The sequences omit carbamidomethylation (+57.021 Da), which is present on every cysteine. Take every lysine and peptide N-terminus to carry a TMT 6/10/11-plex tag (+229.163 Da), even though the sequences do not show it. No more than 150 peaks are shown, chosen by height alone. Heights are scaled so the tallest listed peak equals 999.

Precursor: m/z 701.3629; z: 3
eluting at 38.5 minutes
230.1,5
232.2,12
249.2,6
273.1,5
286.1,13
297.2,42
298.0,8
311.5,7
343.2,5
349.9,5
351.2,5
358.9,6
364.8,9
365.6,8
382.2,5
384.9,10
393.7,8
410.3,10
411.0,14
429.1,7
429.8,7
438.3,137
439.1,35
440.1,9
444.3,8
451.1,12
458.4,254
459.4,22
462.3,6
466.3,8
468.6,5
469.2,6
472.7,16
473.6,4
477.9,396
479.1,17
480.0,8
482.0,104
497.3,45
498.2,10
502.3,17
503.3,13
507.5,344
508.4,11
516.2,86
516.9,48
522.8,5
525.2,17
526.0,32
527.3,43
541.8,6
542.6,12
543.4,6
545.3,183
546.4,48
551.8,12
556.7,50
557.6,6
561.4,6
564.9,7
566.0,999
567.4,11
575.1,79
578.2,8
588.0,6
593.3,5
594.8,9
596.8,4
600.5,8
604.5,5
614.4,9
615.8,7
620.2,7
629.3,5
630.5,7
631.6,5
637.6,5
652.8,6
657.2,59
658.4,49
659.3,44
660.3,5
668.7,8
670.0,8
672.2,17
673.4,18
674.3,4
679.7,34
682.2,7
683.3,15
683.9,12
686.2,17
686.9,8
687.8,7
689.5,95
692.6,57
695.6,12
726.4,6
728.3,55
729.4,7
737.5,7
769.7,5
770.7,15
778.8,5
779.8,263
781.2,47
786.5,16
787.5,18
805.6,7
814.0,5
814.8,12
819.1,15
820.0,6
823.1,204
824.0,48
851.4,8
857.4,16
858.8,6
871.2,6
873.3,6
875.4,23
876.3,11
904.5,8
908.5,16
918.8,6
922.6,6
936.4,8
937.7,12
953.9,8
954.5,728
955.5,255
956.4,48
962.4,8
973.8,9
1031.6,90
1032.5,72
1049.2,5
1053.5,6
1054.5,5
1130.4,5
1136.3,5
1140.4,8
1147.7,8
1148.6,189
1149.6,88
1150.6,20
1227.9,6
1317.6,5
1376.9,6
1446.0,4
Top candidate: ASNPEFSSVPAQISPEGR
Confidence in the match: 99%
Could also be: none close
PTMs: only the fixed ones | Bonds covered: 6 of 17 | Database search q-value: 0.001 | Protein: Talin-1 (Tln1, P26039) | Species: Mus musculus | Precursor neutral mass: 2101.067 Da
Fragment matches:
- 566.0: b9-H2O++
- 954.5: y9
- 477.9: y9++
- 779.8: b13++
- 955.5: y9 isotope
- 458.4: y4
- 823.1: b14++
- 1148.6: b9
- 545.3: y5
- 438.3: b6++
- 482.0: b7++
- 1031.6: b8-H2O
- 1149.6: b9 isotope
- 728.3: b5
- 546.4: y5 isotope
- 875.4: b6
- 459.4: y4 isotope
- 876.3: b6 isotope
- 729.4: b5 isotope

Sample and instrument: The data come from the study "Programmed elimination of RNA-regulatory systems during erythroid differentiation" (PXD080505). The study's record names Homo sapiens and Mus musculus. The sample: material: sorted blood reticulocytes; method: TMT multiplexed, SPS-MS3 with FAIMS; fraction: BPRP fraction 10. Cleavage enzyme: trypsin. Ions fragmented via CID. Fragment masses are of low resolution, good to about 0.5 m/z.